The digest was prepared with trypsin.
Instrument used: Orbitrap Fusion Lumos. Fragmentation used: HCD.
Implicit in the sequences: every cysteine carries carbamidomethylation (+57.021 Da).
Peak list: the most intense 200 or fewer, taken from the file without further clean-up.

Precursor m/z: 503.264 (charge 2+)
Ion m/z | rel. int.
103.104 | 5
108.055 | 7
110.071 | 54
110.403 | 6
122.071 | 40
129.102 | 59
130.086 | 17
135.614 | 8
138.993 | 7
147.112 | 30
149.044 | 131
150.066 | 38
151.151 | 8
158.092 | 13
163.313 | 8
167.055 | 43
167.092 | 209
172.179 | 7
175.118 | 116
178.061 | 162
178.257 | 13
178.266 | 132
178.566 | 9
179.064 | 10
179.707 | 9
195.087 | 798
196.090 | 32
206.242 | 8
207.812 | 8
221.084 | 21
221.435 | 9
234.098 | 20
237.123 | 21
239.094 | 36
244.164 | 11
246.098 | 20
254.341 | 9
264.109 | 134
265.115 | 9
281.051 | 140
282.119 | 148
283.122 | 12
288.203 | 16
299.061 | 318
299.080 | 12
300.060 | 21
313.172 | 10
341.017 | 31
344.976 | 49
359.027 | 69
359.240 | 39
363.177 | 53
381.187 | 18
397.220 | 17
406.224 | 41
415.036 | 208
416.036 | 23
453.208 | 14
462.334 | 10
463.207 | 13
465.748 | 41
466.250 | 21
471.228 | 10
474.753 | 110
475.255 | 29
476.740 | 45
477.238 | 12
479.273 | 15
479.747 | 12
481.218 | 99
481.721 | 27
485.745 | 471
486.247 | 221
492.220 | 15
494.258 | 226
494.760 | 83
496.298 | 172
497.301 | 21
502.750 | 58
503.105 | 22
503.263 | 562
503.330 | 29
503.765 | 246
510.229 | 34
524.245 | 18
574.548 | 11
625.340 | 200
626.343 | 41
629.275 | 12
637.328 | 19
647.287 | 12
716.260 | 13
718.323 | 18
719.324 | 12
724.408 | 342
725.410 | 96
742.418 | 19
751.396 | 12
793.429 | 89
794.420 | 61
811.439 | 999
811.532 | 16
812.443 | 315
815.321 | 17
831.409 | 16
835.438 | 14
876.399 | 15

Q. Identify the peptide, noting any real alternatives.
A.
#1 GHSVEHALR [confident, 99%]

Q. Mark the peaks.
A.
| m/z | ion |
|---|---|
| 110.071 | imm(H) |
| 158.092 | y1-17 |
| 167.092 | a2 |
| 175.118 | y1 |
| 195.087 | b2 |
| 196.090 | b2 13C |
| 264.109 | b3-18 |
| 265.115 | b3-18 13C |
| 282.119 | b3 |
| 283.122 | b3 13C |
| 288.203 | y2 |
| 313.172 | y5^2 |
| 359.240 | y3 |
| 363.177 | b4-18 |
| 381.187 | b4 |
| 397.220 | y7-18^2 |
| 406.224 | y7^2 |
| 453.208 | int HSVE |
| 465.748 | y8-18^2 |
| 466.250 | y8-18^2 13C |
| 474.753 | y8^2 |
| 475.255 | y8^2 13C |
| 479.273 | y4-17 |
| 492.220 | b5-18 |
| 494.258 | precursor-18^2 |
| 494.760 | precursor-18^2 13C |
| 496.298 | y4 |
| 497.301 | y4 13C |
| 503.263 | precursor^2 |
| 503.765 | precursor^2 13C |
| 510.229 | b5 |
| 625.340 | y5 |
| 626.343 | y5 13C |
| 629.275 | b6-18 |
| 647.287 | b6 |
| 718.323 | b7 |
| 719.324 | b7 13C |
| 724.408 | y6 |
| 725.410 | y6 13C |
| 793.429 | y7-18 |
| 794.420 | y7-17 |
| 811.439 | y7 |
| 812.443 | y7 13C |
| 831.409 | b8 |

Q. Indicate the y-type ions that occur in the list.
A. y1, y2, y3, y4, y5, y6, y7 and y8.

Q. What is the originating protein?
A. Heat shock 70 kDa protein 12A (HSPA12A, A0A2I3LZH7, Papio anubis), residues 458 to 466.

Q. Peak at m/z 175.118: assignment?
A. Assignment for m/z 175.118: y1, i.e. the last residue (R), charge 1+.

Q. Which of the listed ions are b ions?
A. b2, b3, b4, b5, b6, b7 and b8.